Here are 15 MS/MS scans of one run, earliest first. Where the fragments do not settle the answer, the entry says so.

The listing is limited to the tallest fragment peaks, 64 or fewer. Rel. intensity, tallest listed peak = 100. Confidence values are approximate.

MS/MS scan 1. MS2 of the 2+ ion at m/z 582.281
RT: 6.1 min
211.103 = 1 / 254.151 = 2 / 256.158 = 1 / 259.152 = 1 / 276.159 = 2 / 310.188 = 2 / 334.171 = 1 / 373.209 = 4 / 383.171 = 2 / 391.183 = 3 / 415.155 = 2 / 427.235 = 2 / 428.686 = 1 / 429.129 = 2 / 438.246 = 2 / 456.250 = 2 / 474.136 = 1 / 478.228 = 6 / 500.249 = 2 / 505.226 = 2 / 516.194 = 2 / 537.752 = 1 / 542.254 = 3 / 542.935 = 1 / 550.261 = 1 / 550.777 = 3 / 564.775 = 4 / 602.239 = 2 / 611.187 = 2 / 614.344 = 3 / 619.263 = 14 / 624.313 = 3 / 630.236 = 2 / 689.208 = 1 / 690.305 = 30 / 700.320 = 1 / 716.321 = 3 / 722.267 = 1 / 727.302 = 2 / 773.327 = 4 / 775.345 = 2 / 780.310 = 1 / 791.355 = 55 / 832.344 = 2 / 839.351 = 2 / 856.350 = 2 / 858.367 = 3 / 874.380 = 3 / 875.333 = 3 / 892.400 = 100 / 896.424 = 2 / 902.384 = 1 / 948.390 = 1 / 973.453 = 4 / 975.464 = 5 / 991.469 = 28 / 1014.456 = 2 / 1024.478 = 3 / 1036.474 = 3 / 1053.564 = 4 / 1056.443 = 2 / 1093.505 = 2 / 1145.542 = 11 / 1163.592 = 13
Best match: ATVTTANNDEK [99%]
Modified residues: none | Cleavages seen: 8 of 10 | Residues whose order the peaks leave open: A1-T2, E10-K11
Annotated peaks:
m/z 276.16: y2 +EK
m/z 391.18: y3 +D
m/z 505.23: y4 +N
m/z 619.26: y5 +N
m/z 690.31: y6 +A
m/z 791.36: y7 +T
m/z 892.40: y8 +T
m/z 991.47: y9 +V
m/z 373.21: b4
m/z 602.24: y5-NH3
m/z 973.45: y9-H2O
m/z 537.75: y10-H2O^2
m/z 254.15: b3-H2O
m/z 456.25: b5-H2O
m/z 415.16: internal-ANND

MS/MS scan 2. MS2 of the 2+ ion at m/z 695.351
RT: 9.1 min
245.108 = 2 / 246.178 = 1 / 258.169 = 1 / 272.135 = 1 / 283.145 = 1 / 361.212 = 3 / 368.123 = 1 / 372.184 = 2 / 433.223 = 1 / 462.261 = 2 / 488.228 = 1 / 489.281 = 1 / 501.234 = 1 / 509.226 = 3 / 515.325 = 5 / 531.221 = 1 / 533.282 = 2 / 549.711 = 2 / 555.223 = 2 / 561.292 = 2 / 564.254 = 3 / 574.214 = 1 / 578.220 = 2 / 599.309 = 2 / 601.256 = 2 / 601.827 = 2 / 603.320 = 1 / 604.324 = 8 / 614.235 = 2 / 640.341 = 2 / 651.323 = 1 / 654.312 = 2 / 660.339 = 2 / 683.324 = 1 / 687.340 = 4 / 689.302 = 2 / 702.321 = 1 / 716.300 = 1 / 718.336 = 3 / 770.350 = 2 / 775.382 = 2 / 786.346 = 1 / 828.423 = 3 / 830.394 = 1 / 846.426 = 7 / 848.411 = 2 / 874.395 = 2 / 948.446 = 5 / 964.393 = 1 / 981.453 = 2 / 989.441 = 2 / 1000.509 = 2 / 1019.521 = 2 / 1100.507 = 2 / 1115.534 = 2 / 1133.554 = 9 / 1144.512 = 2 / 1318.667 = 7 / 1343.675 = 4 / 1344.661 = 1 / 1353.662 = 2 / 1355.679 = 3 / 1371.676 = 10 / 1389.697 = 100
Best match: AK(cam)DATQNAATDVK [65%]; (cam)-AKDATQNAATDVK [10%]
The peaks do not settle the modification site.
Annotated peaks (best match):
m/z 246.18: y2 +VK
m/z 361.21: y3 +D
m/z 462.26: y4 +T
m/z 533.28: y5 +A
m/z 604.32: y6 +A
m/z 846.43: y8 +QN
m/z 1133.55: y11 +DAT
m/z 1318.67: y12 +K(cam)
m/z 372.18: b3 +AK(cam)D
m/z 1144.51: b11
m/z 828.42: y8-H2O
m/z 1000.51: y10-H2O
m/z 1115.53: y11-H2O
m/z 651.32: y12-NH3^2
m/z 654.31: b6-H2O
m/z 564.25: b11-NH3^2
m/z 1389.70: prec

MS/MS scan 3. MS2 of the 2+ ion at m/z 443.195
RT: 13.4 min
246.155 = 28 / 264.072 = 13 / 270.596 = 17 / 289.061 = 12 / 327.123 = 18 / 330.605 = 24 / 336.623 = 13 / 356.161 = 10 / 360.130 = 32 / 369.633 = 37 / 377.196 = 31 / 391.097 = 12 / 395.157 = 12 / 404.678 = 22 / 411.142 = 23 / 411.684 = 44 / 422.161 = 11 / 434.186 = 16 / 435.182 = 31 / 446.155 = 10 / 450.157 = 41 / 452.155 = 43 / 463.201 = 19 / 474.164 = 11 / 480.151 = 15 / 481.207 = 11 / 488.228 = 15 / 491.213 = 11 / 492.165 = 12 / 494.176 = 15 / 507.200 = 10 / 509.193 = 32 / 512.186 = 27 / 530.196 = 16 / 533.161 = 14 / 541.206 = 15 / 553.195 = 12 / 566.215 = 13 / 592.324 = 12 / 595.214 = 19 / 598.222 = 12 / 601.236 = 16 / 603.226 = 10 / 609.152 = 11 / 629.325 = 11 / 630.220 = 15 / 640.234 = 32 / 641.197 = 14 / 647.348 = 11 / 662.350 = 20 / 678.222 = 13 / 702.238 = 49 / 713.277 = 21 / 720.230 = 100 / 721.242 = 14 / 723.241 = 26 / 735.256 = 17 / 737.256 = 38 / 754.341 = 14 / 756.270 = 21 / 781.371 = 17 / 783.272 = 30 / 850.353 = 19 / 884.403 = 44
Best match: LNGAEMAR with an aluminium ion in place of three protons (+23.958 Da); the site is not settled [90%]
Source protein: Small ribosomal subunit protein uS3 (rpsC, A5FMZ4) | Species: Flavobacterium johnsoniae
Annotated peaks:
m/z 246.16: y2 +AR
m/z 377.20: y3 +M
m/z 530.20: y4 +E(al)
m/z 601.24: y5 +A
m/z 509.19: b5
m/z 640.23: b6 +M
m/z 512.19: y4-H2O
m/z 492.17: b5-NH3
m/z 434.19: prec-H2O^2

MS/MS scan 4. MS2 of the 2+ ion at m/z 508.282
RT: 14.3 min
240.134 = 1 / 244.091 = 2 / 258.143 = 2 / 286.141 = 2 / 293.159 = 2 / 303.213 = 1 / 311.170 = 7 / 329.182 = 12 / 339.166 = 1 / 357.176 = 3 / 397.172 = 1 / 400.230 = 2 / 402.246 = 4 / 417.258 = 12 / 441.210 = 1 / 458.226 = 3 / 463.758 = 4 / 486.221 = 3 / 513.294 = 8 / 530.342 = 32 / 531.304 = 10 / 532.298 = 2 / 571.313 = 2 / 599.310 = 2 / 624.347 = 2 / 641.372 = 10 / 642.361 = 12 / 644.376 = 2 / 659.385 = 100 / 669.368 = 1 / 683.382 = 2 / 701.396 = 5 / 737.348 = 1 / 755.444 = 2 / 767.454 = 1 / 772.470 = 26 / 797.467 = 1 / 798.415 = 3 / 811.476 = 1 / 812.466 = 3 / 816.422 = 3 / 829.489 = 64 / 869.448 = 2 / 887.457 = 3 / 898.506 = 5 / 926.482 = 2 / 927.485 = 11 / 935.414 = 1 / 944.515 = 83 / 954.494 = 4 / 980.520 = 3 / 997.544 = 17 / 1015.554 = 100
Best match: AN(deam)GIELNRK [99%]
Modified residues: deamidation on N2 | Cleavages seen: 8 of 8 | Source protein: Large ribosomal subunit protein bL20 (rplT, A5FP04) | Species: Flavobacterium johnsoniae | Residues whose order the peaks leave open: none
Annotated peaks:
m/z 303.21: y2 +RK
m/z 417.26: y3 +N
m/z 530.34: y4 +L
m/z 659.39: y5 +E
m/z 772.47: y6 +I
m/z 829.49: y7 +G
m/z 944.52: y8 +N(deam)
m/z 244.09: b3 +AN(deam)G
m/z 357.18: b4 +I
m/z 486.22: b5 +E
m/z 599.31: b6 +L
m/z 869.45: b8 +NR
m/z 400.23: y3-NH3
m/z 641.37: y5-H2O
m/z 642.36: y5-NH3
m/z 755.44: y6-NH3
m/z 811.48: y7-H2O
m/z 812.47: y7-NH3
m/z 927.49: y8-NH3
m/z 463.76: y8-H2O^2
m/z 339.17: b4-H2O
m/z 329.18: a4
m/z 458.23: a5
m/z 571.31: a6
m/z 1015.55: prec
m/z 286.14: internal-N(deam)GI

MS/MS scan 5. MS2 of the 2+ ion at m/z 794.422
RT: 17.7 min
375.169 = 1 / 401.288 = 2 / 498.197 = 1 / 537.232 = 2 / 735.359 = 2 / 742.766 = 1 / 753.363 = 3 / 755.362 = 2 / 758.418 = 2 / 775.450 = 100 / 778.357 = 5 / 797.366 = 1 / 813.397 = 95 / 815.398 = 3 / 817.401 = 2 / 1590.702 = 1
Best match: unknown

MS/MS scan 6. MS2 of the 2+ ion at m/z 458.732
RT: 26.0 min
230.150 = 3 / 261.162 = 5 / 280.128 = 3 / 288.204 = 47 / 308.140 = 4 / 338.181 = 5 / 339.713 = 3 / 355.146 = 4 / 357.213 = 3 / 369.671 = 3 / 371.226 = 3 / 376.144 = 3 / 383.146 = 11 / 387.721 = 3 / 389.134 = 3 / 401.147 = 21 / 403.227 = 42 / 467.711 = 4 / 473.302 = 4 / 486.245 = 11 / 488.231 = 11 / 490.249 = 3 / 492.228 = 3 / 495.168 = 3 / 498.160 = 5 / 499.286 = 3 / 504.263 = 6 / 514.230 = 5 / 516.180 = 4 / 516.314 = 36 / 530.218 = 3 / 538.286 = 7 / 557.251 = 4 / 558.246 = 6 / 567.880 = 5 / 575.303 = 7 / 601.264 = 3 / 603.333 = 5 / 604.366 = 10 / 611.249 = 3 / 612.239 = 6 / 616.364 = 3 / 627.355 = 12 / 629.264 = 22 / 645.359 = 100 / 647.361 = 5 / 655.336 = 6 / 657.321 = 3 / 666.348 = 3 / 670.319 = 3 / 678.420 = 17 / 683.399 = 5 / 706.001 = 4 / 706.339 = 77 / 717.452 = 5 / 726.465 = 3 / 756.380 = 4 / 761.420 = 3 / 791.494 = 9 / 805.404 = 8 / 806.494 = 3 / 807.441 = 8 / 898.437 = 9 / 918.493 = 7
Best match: C(pyrocam)KELDLR [55%]
Annotated peaks:
m/z 288.20: y2 +LR
m/z 403.23: y3 +D
m/z 516.31: y4 +L
m/z 645.36: y5 +E
m/z 401.15: b3 +C(pyrocam)KE
m/z 514.23: b4 +L
m/z 629.26: b5 +D
m/z 499.29: y4-NH3
m/z 627.36: y5-H2O
m/z 383.15: b3-H2O
m/z 611.25: b5-H2O
m/z 612.24: b5-NH3
m/z 601.26: a5
m/z 371.23: internal-KEL

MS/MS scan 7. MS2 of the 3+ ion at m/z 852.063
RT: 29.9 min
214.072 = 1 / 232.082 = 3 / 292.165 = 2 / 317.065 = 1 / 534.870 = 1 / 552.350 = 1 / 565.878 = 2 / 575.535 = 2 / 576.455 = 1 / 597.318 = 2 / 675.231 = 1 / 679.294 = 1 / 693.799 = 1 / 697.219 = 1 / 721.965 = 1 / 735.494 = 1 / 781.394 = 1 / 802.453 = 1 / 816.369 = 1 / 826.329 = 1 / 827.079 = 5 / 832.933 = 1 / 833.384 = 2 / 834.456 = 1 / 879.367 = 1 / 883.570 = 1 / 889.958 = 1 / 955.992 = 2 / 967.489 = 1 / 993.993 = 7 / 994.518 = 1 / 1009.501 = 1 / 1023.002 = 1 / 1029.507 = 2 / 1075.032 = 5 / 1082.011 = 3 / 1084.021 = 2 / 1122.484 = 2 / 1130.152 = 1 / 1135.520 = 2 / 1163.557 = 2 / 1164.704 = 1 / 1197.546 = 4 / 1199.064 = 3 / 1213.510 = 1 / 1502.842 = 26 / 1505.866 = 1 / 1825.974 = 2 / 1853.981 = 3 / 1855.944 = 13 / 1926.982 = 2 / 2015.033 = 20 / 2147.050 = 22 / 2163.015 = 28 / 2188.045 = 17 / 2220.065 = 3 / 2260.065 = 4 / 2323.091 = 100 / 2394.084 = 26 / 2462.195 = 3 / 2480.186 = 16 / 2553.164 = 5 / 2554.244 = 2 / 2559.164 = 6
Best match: NNQMKYEQFYTSIENDRAFR [35%]
Annotated peaks:
m/z 1163.56: y18^2

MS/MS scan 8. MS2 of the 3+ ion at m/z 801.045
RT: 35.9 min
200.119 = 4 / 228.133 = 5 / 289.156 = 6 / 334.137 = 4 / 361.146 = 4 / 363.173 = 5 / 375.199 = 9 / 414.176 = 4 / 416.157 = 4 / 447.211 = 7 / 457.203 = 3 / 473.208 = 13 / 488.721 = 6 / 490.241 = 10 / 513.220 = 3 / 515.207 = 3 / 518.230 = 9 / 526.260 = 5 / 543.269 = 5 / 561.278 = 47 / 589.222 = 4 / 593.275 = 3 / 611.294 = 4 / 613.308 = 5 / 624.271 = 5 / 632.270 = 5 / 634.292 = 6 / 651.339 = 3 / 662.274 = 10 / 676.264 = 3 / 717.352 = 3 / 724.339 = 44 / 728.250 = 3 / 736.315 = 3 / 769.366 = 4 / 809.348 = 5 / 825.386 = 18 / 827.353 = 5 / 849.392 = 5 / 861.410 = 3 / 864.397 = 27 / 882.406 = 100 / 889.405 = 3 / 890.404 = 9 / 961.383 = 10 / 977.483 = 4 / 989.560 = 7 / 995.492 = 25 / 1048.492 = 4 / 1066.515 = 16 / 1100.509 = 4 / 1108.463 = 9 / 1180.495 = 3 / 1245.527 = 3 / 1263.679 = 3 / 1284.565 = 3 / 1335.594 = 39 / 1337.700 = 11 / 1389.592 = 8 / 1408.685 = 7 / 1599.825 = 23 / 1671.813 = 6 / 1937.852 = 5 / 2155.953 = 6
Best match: NIFADDNVSSSNAALGTYASNNR [90%]
Modified residues: none | Cleavages seen: 10 of 22 | Source protein: TonB-dependent Receptor Plug Domain (SAMN05444388_10978, A0A1M5S0F2) | Species: Flavobacterium johnsoniae | Residues whose order the peaks leave open: N1-I2, A4-V8, S9-A13, S20-R23
Annotated peaks:
m/z 490.24: y4
m/z 561.28: y5 +A
m/z 724.34: y6 +Y
m/z 825.39: y7 +T
m/z 882.41: y8 +G
m/z 995.49: y9 +L
m/z 1066.52: y10 +A
m/z 228.13: b2 +NI
m/z 375.20: b3 +F
m/z 889.41: b8
m/z 1335.59: b13
m/z 473.21: y4-NH3
m/z 543.27: y5-H2O
m/z 864.40: y8-H2O
m/z 977.48: y9-H2O
m/z 1937.85: y19-H2O
m/z 2155.95: y21-H2O
m/z 1389.59: b14-NH3
m/z 861.41: a8

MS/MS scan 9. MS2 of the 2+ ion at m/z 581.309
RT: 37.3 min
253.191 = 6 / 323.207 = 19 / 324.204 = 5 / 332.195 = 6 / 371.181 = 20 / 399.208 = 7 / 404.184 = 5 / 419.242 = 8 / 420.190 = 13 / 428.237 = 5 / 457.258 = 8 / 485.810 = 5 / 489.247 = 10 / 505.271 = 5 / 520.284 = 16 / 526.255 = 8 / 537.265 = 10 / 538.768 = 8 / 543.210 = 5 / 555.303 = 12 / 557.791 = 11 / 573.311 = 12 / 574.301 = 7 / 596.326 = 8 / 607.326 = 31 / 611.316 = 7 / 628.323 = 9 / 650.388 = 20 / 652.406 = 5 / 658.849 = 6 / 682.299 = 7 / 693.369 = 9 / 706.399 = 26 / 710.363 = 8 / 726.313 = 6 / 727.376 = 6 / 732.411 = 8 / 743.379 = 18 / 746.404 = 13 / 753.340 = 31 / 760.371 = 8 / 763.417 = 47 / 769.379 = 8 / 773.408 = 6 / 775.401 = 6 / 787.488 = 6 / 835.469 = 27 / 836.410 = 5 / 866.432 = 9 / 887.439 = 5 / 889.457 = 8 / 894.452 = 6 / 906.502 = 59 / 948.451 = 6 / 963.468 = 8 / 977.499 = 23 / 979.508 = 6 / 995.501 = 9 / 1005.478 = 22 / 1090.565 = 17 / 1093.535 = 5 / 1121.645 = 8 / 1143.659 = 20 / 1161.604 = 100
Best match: AIT(-h2o)MGVSTIMR [90%]
Modified residues: dehydration on T3 | Cleavages seen: 8 of 10 | Source protein: Glucosamine-6-phosphate deaminase (nagB, A0A1M5IBR7) | Species: Flavobacterium johnsoniae | Residues whose order the peaks leave open: I9-R11
Annotated peaks:
m/z 419.24: y3 +IMR
m/z 520.28: y4 +T
m/z 607.33: y5 +S
m/z 706.40: y6 +V
m/z 763.42: y7 +G
m/z 894.45: y8 +M
m/z 977.50: y9 +T(-h2o)
m/z 489.25: y9^2
m/z 1090.57: y10 +I
m/z 399.21: b4
m/z 555.30: b6 +GV
m/z 743.38: b8 +ST

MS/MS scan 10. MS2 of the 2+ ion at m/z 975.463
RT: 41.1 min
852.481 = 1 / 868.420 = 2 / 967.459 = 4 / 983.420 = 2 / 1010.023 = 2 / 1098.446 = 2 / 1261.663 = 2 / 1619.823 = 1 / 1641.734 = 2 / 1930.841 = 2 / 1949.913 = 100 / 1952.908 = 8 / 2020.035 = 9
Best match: SEDKNDFFN(deam)GALSLTYK [60%]
Annotated peaks:
m/z 852.48: y8
m/z 1261.66: y11 +FFN(deam)
m/z 983.42: b8
m/z 1098.45: b9 +N(deam)
m/z 1949.91: prec

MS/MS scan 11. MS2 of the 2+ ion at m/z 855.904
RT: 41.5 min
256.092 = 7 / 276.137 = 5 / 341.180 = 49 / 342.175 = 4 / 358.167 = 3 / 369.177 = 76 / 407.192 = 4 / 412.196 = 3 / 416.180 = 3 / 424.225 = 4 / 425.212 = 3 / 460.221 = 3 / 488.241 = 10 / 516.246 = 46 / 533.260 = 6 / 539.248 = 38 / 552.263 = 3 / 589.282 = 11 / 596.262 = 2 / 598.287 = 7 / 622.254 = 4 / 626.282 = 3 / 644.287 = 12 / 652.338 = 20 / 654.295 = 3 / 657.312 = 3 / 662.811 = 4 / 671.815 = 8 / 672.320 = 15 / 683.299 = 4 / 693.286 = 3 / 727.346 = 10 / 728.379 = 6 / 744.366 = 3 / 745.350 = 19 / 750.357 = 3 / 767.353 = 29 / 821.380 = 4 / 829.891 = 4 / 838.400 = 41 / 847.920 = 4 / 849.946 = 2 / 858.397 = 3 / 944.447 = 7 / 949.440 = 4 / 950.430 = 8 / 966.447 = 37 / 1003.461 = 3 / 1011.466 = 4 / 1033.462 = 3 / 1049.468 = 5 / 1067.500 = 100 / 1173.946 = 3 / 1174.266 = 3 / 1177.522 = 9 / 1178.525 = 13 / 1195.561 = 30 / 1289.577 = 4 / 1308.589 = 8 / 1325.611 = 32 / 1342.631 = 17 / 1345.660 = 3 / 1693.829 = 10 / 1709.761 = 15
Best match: TN(-nh3)GIFQTQADIDNYK [70%]
Annotated peaks:
m/z 424.23: y3 +NYK
m/z 539.25: y4 +D
m/z 652.34: y5 +I
m/z 767.35: y6 +D
m/z 838.40: y7 +A
m/z 966.45: y8 +Q
m/z 1067.50: y9 +T
m/z 1195.56: y10 +Q
m/z 598.29: y10^2
m/z 1342.63: y11 +F
m/z 671.82: y11^2
m/z 256.09: b3 +TN(-nh3)G
m/z 369.18: b4 +I
m/z 516.25: b5 +F
m/z 745.35: b7 +QT
m/z 944.45: b9 +QA
m/z 407.19: y3-NH3
m/z 821.38: y7-NH3
m/z 949.44: y8-NH3
m/z 1178.53: y10-NH3
m/z 589.28: y10-H2O^2
m/z 1325.61: y11-NH3
m/z 662.81: y11-H2O^2
m/z 626.28: b6-H2O
m/z 727.35: b7-H2O
m/z 341.18: a4
m/z 276.14: internal-FQ
m/z 416.18: internal-TQAD

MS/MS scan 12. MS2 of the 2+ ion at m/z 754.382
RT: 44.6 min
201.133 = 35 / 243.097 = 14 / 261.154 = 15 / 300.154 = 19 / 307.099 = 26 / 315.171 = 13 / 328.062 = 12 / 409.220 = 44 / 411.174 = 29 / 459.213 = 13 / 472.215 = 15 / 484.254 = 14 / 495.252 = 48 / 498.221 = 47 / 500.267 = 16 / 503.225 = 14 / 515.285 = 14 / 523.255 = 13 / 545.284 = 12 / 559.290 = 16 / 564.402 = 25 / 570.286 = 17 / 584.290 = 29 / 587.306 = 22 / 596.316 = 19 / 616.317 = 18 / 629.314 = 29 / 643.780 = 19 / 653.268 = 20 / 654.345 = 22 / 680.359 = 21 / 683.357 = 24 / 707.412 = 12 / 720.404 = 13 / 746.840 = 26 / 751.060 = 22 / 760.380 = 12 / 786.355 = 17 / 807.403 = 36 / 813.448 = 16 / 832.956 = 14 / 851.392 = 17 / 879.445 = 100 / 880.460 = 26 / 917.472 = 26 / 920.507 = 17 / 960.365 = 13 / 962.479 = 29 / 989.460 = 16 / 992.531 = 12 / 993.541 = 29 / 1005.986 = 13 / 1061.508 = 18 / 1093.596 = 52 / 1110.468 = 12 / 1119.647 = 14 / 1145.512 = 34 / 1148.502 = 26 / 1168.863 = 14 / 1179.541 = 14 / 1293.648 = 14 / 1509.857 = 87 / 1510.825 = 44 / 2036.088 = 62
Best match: AEVDTLGDLVSFNK [99%]
Modified residues: none | Cleavages seen: 8 of 13 | Source protein: DNA-directed RNA polymerase subunit alpha (rpoA, A0A1J7BX58) | Species: Flavobacterium johnsoniae | Residues whose order the peaks leave open: A1-E2, G7-D8, L9-V10, S11-F12, N13-K14
Annotated peaks:
m/z 261.15: y2 +NK
m/z 495.25: y4 +SF
m/z 707.41: y6 +LV
m/z 879.45: y8 +GD
m/z 992.53: y9 +L
m/z 1093.60: y10 +T
m/z 654.35: y12^2 +VD
m/z 300.15: b3 +AEV
m/z 629.31: b6 +DTL
m/z 498.22: b5-H2O

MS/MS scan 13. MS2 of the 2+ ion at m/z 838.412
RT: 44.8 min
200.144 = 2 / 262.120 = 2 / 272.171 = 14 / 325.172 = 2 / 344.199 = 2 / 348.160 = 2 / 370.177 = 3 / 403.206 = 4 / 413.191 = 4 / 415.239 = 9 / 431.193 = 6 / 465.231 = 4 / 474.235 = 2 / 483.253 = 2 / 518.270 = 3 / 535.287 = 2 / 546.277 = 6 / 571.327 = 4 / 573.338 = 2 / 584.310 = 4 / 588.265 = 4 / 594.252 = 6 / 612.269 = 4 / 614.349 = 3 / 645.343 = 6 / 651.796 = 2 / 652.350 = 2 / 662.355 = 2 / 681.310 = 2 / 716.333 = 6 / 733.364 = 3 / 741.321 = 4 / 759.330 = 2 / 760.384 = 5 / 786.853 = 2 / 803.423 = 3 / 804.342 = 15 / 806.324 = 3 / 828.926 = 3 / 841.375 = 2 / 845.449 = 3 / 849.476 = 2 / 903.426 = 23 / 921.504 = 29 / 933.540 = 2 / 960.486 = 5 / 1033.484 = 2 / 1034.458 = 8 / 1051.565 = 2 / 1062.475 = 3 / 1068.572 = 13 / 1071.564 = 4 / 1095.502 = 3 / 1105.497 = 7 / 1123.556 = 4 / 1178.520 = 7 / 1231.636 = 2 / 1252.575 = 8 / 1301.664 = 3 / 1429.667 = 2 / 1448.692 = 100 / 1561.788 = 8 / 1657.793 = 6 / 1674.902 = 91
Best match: NIPVFAMVDTNSDPR [99%]
Modified residues: none | Cleavages seen: 10 of 14 | Source protein: Small ribosomal subunit protein uS2 (rpsB, A5FJG9) | Species: Flavobacterium johnsoniae | Residues whose order the peaks leave open: P3-V4, D9-T10, S12-D13, P14-R15
Annotated peaks:
m/z 272.17: y2 +PR
m/z 474.24: y4 +SD
m/z 588.27: y5 +N
m/z 804.34: y7 +DT
m/z 903.43: y8 +V
m/z 1034.46: y9 +M
m/z 1105.50: y10 +A
m/z 1252.58: y11 +F
m/z 1448.69: y13 +PV
m/z 1561.79: y14 +I
m/z 571.33: b5
m/z 370.18: y3-NH3
m/z 716.33: y13-NH3^2
m/z 200.14: a2
m/z 344.20: internal-PVF
m/z 415.24: internal-PVFA
m/z 546.28: internal-PVFAM
m/z 645.34: internal-PVFAMV

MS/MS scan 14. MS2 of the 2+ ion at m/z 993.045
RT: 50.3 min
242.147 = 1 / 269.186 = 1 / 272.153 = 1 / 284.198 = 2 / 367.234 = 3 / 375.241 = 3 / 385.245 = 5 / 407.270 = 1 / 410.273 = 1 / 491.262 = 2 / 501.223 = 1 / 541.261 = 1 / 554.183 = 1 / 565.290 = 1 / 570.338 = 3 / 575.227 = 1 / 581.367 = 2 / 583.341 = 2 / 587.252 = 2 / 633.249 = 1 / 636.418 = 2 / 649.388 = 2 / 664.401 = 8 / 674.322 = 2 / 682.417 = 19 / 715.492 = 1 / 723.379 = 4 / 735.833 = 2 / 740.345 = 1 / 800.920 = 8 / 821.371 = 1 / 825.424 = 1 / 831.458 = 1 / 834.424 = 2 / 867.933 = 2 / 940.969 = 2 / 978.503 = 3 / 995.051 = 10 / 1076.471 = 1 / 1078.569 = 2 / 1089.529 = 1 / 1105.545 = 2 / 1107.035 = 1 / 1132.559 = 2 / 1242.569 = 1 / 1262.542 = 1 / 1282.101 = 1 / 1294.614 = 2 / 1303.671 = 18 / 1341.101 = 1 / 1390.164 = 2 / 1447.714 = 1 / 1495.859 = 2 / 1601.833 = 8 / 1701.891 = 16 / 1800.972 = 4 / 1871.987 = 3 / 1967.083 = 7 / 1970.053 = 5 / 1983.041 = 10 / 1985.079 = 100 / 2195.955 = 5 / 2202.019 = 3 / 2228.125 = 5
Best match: IAVTPSIPEVQQEFASLR [90%]
Modified residues: none | Cleavages seen: 7 of 17 | Source protein: Ferritin (SAMN05444388_109126, A0A1M5S586) | Species: Flavobacterium johnsoniae | Residues whose order the peaks leave open: P5-I7, P8-V10, Q11-A15, S16-R18
Annotated peaks:
m/z 375.24: y3 +SLR
m/z 978.50: y8
m/z 1303.67: y11 +PEV
m/z 800.92: y14^2 +PSI
m/z 1701.89: y15 +T
m/z 1800.97: y16 +V
m/z 1871.99: y17 +A
m/z 284.20: b3 +IAV
m/z 385.25: b4 +T
m/z 682.42: b7 +PSI
m/z 367.23: b4-H2O
m/z 664.40: b7-H2O
m/z 1985.08: prec

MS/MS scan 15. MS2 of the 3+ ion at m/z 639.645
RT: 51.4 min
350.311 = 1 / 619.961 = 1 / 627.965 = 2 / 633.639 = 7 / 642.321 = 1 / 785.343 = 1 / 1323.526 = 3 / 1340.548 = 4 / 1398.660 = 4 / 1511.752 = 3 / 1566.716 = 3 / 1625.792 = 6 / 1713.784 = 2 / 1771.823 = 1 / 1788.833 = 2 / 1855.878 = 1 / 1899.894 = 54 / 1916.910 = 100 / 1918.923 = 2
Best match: QYNLDLPNTAGDILFGK + a potassium ion in place of a proton (+37.956 Da) (site open) [40%]
Annotated peaks:
m/z 1398.66: y13
m/z 1511.75: y14 +L
m/z 1625.79: y15 +N
m/z 1788.83: y16 +Y
m/z 1340.55: b12
m/z 1566.72: b14 +IL
m/z 1713.78: b15 +F
m/z 1771.82: y16-NH3
m/z 1323.53: b12-NH3
m/z 633.64: prec-H2O^3
m/z 1916.91: prec

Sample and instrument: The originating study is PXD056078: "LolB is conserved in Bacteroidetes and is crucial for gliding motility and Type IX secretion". Sampled organism(s): Flavobacterium johnsoniae. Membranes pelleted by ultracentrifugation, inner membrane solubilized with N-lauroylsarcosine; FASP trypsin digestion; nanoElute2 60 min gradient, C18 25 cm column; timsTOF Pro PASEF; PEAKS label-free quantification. Protease: trypsin. The instrument was timsTOF Pro.